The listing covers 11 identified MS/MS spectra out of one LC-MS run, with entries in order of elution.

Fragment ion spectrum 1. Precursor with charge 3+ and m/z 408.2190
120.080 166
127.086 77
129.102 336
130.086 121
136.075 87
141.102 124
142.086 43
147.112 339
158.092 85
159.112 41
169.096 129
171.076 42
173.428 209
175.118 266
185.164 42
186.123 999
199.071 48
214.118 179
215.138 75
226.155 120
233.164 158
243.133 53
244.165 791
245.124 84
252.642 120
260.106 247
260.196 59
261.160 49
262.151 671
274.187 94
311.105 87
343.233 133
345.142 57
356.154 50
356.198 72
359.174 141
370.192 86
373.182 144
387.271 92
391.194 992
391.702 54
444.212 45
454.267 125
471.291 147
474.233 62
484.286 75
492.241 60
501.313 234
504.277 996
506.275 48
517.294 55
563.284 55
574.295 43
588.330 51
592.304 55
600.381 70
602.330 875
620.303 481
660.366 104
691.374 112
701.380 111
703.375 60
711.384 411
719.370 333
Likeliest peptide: KFESAGVIESR (prob. 99%)
PTMs: none
Chemical formula: C53H87N15O18
Theoretical neutral mass: 1221.6354 Da
Precursor mass error: -0.1 ppm
Cleavages seen: 7 of 10
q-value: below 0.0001
Precursor neutral mass: 1221.635 Da
Stretches of unproven order: K1-S4
Interpreted peaks:
mz,ion
175.118,y(1)+
262.151,y(2)+
391.194,y(3)+
504.277,y(4)+
252.642,y(4)++
660.366,y(6)+
492.241,b(4)+
563.284,b(5)+
620.303,b(6)+
719.370,b(7)+
158.092,y(1)-NH3+
245.124,y(2)-NH3+
373.182,y(3)-H2O+
474.233,b(4)-H2O+
592.304,a(6)+
691.374,a(7)+
345.142,internal ESAG
120.080,immonium F

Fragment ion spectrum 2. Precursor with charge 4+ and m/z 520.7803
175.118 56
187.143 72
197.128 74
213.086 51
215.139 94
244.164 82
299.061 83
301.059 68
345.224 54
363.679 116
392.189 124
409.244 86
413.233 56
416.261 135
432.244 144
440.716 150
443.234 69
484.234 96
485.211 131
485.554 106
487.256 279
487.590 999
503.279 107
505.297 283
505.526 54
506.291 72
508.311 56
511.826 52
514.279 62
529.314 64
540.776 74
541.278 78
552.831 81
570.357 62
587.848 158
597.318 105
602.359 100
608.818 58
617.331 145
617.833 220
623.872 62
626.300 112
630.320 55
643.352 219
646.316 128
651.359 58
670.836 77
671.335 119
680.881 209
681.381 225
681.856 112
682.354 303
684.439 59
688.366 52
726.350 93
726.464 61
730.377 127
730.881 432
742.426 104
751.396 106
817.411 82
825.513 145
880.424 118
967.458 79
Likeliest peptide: VNKELKETC[+58.0055]LLDQVYVK (prob. 90%)
Precursor neutral mass: 2079.092 Da
Interpreted peaks:
mz,ion
409.244,y(3)+
508.311,y(4)+
751.396,y(6)+
608.818,b(10)++

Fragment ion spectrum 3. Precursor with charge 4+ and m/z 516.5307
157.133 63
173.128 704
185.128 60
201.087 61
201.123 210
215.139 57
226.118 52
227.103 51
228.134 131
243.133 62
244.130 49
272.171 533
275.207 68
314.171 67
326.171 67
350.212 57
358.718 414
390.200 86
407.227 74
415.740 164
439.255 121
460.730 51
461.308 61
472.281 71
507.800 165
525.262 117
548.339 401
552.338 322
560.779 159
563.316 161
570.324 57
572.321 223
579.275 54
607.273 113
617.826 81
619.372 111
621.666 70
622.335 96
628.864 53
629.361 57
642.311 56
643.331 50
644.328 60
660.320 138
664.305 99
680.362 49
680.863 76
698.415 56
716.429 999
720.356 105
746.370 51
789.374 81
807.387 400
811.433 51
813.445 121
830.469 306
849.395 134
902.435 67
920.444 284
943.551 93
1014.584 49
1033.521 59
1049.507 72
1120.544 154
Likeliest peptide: TVDKSEFLEALNPASSVKK (prob. 99%)
PTMs: none
Chemical formula: C91H151N23O31
Theoretical neutral mass: 2062.0946 Da
Precursor mass error: -0.5 ppm
Cleavages seen: 12 of 18
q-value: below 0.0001
Precursor neutral mass: 2062.094 Da
Stretches of unproven order: T1-V2, D3-E6, S16-V17
Interpreted peaks:
mz,ion
275.207,y(2)+
461.308,y(4)+
548.339,y(5)+
619.372,y(6)+
716.429,y(7)+
358.718,y(7)++
830.469,y(8)+
415.740,y(8)++
943.551,y(9)+
472.281,y(9)++
1014.584,y(10)+
507.800,y(10)++
572.321,y(11)++
628.864,y(12)++
621.666,y(17)+++
201.123,b(2)+
660.320,b(6)+
807.387,b(7)+
1049.507,b(9)+
525.262,b(9)++
1120.544,b(10)+
560.779,b(10)++
698.415,y(7)-H2O+
813.445,y(8)-NH3+
407.227,y(8)-NH3++
563.316,y(11)-H2O++
642.311,b(6)-H2O+
789.374,b(7)-H2O+
173.128,a(2)+
157.133,internal AL-CO
185.128,internal AL
201.087,internal EA
215.139,internal LE-CO
228.134,internal LN
243.133,internal LE
244.130,internal DK
314.171,internal LEA
390.200,internal EFL
570.324,internal PASSVK
629.361,y(12)++ iso1

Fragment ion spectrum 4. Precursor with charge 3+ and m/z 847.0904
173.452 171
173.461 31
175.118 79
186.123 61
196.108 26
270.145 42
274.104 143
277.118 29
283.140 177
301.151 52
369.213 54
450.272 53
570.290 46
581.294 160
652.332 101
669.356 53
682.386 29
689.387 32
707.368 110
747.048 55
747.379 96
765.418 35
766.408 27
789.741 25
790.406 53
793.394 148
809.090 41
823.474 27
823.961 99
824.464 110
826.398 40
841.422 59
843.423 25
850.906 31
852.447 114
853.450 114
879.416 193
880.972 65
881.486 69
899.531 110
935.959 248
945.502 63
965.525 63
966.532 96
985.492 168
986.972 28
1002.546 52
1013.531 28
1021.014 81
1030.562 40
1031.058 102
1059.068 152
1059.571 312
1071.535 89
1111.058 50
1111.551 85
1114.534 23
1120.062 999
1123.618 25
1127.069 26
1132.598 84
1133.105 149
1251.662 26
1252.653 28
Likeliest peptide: DGKPTAVIGDGDSVIFYNFRPDR (prob. 99%)
PTMs: none
Chemical formula: C113H171N31O36
Theoretical neutral mass: 2538.2503 Da
Precursor mass error: -0.4 ppm
Cleavages seen: 12 of 22
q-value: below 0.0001
Precursor neutral mass: 2538.249 Da
Stretches of unproven order: D1-G2, G11-D12, S13-I15, F16-D22
Interpreted peaks:
mz,ion
175.118,y(1)+
1114.534,y(8)+
707.368,y(11)++
793.394,y(13)++
850.906,y(14)++
879.416,y(15)++
935.959,y(16)++
985.492,y(17)++
1021.014,y(18)++
1071.535,y(19)++
1120.062,y(20)++
747.048,y(20)+++
789.741,y(21)+++
301.151,b(3)+
570.290,b(6)+
669.356,b(7)+
1111.058,y(20)-H2O++
1111.551,y(20)-NH3++
283.140,b(3)-H2O+
652.332,b(7)-NH3+
765.418,b(8)-NH3+
841.422,precursor-NH3+++
186.123,internal GK
270.145,internal PTA
369.213,internal PTAV
747.379,y(20)+++ iso1
Likely interfering peptide: SGEFGGLENPGLKEGVISIAPYSSK (3+), giving b(3)+ 274.104, y(5)+ 581.294, y(8)+ 852.447, y(9)+ 965.525

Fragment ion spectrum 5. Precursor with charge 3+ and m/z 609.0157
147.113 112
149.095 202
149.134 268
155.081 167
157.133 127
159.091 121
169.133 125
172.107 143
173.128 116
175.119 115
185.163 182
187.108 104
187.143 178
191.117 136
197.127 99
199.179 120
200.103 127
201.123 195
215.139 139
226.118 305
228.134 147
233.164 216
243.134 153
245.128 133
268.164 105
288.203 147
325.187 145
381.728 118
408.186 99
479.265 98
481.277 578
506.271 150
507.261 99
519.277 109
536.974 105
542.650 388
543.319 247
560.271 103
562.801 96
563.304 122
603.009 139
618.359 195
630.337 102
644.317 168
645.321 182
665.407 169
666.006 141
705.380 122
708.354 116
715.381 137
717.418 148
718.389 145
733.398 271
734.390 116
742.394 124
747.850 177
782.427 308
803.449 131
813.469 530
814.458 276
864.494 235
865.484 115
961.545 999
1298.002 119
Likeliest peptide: QAPQVLNLPFVDSIKR (prob. 90%)
PTMs: none
Chemical formula: C83H137N23O23
Theoretical neutral mass: 1824.0258 Da
Precursor mass error: -0.3 ppm
Cleavages seen: 6 of 15
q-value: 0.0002
Precursor neutral mass: 1824.025 Da
Stretches of unproven order: Q1-A2, P3-L8, D12-K15
Interpreted peaks:
mz,ion
175.119,y(1)+
618.359,y(5)+
717.418,y(6)+
481.277,y(8)++
813.469,y(14)++
542.650,y(14)+++
200.103,b(2)+
864.494,b(8)+
961.545,b(9)+
408.186,b(4)-NH3+
506.271,b(5)-H2O+
507.261,b(5)-NH3+
733.398,b(7)-H2O+
172.107,a(2)+
603.009,precursor-H2O+++
325.187,internal PQV

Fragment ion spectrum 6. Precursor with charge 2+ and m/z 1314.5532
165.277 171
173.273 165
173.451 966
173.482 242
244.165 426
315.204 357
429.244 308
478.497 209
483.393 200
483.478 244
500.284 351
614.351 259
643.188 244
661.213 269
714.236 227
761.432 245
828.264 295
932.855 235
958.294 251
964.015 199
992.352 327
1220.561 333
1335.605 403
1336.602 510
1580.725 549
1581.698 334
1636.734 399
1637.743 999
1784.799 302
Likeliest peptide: ADDNDEANFGPFDTEDDFLANAPK (prob. 90%)
PTMs: none
Chemical formula: C113H158N28O45
Theoretical neutral mass: 2627.0936 Da
Precursor mass error: -0.7 ppm
Cleavages seen: 7 of 23
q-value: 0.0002
Precursor neutral mass: 2627.092 Da
Stretches of unproven order: A1-F9, G10-F12, T14-L19, P23-K24
Interpreted peaks:
mz,ion
244.165,y(2)+
315.204,y(3)+
429.244,y(4)+
500.284,y(5)+
1220.561,y(11)+
1335.605,y(12)+
1636.734,y(15)+
992.352,b(9)+
643.188,b(6)-NH3+
828.264,b(8)-NH3+
1336.602,y(12)+ iso1

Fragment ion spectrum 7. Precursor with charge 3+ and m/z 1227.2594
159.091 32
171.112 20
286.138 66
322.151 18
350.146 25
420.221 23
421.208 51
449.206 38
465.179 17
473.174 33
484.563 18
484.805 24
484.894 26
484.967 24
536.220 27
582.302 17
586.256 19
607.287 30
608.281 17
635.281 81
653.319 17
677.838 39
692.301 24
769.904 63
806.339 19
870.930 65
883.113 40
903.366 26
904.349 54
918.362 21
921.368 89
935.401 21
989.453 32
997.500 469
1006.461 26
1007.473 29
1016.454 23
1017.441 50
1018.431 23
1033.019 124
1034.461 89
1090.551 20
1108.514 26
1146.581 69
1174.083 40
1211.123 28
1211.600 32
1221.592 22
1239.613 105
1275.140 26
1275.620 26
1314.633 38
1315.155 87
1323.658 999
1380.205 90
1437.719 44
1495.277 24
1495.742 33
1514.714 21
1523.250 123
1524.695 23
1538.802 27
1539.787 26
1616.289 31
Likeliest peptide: VADYWGNDIPAGENLAPGVSDAIEFRPYIEASSR (prob. 99%)
PTMs: none
Chemical formula: C164H243N43O54
Theoretical neutral mass: 3678.7591 Da
Precursor mass error: -0.7 ppm
Cleavages seen: 18 of 33
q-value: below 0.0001
Precursor neutral mass: 3678.756 Da
Stretches of unproven order: V1-A2, N14-L15, P17-V19, S20-D21, A22-I23, E24-E30, A31-R34
Interpreted peaks:
mz,ion
420.221,y(4)+
677.838,y(11)++
1538.802,y(13)+
769.904,y(13)++
870.930,y(15)++
997.500,y(18)++
1033.019,y(19)++
1146.581,y(21)++
1211.123,y(22)++
1239.613,y(23)++
1275.140,y(24)++
1323.658,y(25)++
1380.205,y(26)++
1437.719,y(27)++
1523.250,y(29)++
1616.289,y(30)++
171.112,b(2)+
286.138,b(3)+
449.206,b(4)+
635.281,b(5)+
692.301,b(6)+
806.339,b(7)+
921.368,b(8)+
1034.461,b(9)+
1314.633,y(25)-H2O++
1315.155,y(25)-NH3++
1514.714,y(29)-NH3++
903.366,b(8)-H2O+
904.349,b(8)-NH3+
1016.454,b(9)-H2O+
1017.441,b(9)-NH3+
421.208,a(4)+
607.287,a(5)+
1006.461,a(9)+
1221.592,precursor-NH3+++
465.179,internal DYW
473.174,internal WGND
159.091,immonium W
1007.473,a(9)+ iso1

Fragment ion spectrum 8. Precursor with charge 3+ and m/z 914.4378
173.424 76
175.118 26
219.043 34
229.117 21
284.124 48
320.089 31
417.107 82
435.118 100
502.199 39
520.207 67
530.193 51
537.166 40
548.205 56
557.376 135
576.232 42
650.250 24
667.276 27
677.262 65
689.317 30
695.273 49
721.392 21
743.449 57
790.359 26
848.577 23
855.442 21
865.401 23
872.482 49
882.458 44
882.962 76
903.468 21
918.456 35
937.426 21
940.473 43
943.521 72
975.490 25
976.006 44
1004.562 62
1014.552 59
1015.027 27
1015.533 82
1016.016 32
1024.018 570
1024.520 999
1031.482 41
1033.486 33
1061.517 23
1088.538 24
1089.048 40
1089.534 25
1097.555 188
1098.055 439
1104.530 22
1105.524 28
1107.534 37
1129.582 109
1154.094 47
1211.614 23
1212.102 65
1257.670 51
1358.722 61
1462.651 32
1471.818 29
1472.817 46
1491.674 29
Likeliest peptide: C[+58.0055]GTDLFPADYELTKDAAEADGILVR (prob. 90%)
Precursor neutral mass: 2740.292 Da
Interpreted peaks:
mz,ion
175.118,y(1)+
557.376,y(5)+
743.449,y(7)+
872.482,y(8)+
943.521,y(9)+
1014.552,y(10)+
1129.582,y(11)+
1257.670,y(12)+
1358.722,y(13)+
1471.818,y(14)+
882.458,y(16)++
975.490,y(18)++
1024.018,y(19)++
1097.555,y(20)++
1154.094,y(21)++
1211.614,y(22)++
219.043,b(2)+
320.089,b(3)+
435.118,b(4)+
548.205,b(5)+
695.273,b(6)+
1015.027,y(19)-H2O++
1088.538,y(20)-H2O++
1089.048,y(20)-NH3++
417.107,b(4)-H2O+
530.193,b(5)-H2O+
677.262,b(6)-H2O+
520.207,a(5)+
667.276,a(6)+
229.117,internal DL
284.124,internal PAD
576.232,internal PADYE
689.317,internal PADYEL
882.962,y(16)++ iso1
1024.520,y(19)++ iso1
1098.055,y(20)++ iso1
1472.817,y(14)+ iso1

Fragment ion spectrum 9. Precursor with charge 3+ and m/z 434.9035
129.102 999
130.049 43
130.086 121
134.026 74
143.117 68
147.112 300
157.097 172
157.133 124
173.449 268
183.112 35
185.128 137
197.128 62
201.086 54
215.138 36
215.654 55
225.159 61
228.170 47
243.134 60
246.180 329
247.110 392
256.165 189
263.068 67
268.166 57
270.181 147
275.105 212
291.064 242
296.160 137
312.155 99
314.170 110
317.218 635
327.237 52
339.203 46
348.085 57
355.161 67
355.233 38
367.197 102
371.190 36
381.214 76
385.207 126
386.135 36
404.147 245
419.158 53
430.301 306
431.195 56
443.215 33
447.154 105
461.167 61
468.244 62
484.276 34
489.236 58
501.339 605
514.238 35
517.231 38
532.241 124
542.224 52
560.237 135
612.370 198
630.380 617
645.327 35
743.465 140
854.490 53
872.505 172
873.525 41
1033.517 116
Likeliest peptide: GVLC[+58.0055]EIEAIAVK (prob. 90%)
Precursor neutral mass: 1301.689 Da
Interpreted peaks:
mz,ion
147.112,y(1)+
246.180,y(2)+
317.218,y(3)+
430.301,y(4)+
215.654,y(4)++
501.339,y(5)+
630.380,y(6)+
743.465,y(7)+
872.505,y(8)+
1033.517,y(9)+
157.097,b(2)+
270.181,b(3)+
431.195,b(4)+
560.237,b(5)+
130.086,y(1)-NH3+
228.170,y(2)-H2O+
612.370,y(6)-H2O+
854.490,y(8)-H2O+
542.224,b(5)-H2O+
129.102,a(2)+
532.241,a(5)+
157.133,internal AI-CO
185.128,internal AI
201.086,internal EA
215.138,internal EI-CO
243.134,internal EI
247.110,internal LC[+58.0055]-CO
256.165,internal AIA
263.068,internal C[+58.0055]E-CO
275.105,internal LC[+58.0055]
291.064,internal C[+58.0055]E
296.160,internal IEA-H2O
314.170,internal IEA
355.233,internal AIAV
385.207,internal EAIA
386.135,internal LC[+58.0055]E-H2O
404.147,internal LC[+58.0055]E
443.215,internal EIEA
517.231,internal LC[+58.0055]EI

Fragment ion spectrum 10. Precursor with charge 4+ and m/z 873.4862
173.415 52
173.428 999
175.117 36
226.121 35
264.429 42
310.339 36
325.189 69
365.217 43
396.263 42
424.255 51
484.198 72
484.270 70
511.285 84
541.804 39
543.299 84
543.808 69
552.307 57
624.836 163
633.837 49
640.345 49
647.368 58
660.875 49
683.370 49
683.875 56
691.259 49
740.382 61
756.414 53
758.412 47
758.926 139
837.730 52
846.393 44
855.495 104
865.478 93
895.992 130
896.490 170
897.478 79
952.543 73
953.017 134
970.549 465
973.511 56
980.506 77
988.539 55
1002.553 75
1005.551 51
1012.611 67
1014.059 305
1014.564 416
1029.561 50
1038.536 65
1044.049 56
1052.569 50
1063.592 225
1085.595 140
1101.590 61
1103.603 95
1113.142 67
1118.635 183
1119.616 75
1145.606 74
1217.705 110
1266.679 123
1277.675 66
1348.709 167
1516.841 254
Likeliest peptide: AASGIDKLVFTYVVSPLNVPSIIEKNQEIFAK (prob. 90%)
PTMs: none
Chemical formula: C162H260N38O47
Theoretical neutral mass: 3489.9123 Da
Precursor mass error: +1.0 ppm
Cleavages seen: 11 of 31
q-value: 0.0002
Precursor neutral mass: 3489.916 Da
Stretches of unproven order: A1-L8, P16-L17, N18-V19, P20-I29, F30-K32
Interpreted peaks:
mz,ion
365.217,y(3)+
1516.841,y(13)+
758.926,y(13)++
865.478,y(15)++
970.549,y(17)++
647.368,y(17)+++
1014.059,y(18)++
1063.592,y(19)++
1113.142,y(20)++
756.414,b(8)+
855.495,b(9)+
1002.553,b(10)+
1103.603,b(11)+
552.307,b(11)++
1266.679,b(12)+
633.837,b(12)++
683.370,b(13)++
1005.551,y(18)-NH3++
1085.595,b(11)-H2O+
543.299,b(11)-H2O++
624.836,b(12)-H2O++
1348.709,b(13)-NH3+
325.189,internal PLN
424.255,internal PLNV
683.875,b(13)++ iso1
1014.564,y(18)++ iso1

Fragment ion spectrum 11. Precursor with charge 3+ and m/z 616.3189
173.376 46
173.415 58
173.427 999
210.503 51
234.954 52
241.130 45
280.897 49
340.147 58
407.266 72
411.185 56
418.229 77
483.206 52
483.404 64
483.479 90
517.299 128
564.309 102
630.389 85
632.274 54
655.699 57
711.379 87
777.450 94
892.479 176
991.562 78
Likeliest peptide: EDLAVQEAVDFLVAEAK (prob. 90%)
PTMs: none
Chemical formula: C82H131N19O29
Theoretical neutral mass: 1845.9360 Da
Precursor mass error: -0.6 ppm
Cleavages seen: 6 of 16
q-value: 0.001
Precursor neutral mass: 1845.935 Da
Stretches of unproven order: E1-A8, A14-K17
Interpreted peaks:
mz,ion
418.229,y(4)+
517.299,y(5)+
630.389,y(6)+
777.450,y(7)+
892.479,y(8)+
991.562,y(9)+
340.147,b(3)-H2O+
411.185,b(4)-H2O+

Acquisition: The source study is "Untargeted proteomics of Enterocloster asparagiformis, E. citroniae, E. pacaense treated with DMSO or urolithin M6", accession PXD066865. The proteins were cleaved with trypsin. The peptides were measured on Orbitrap Fusion.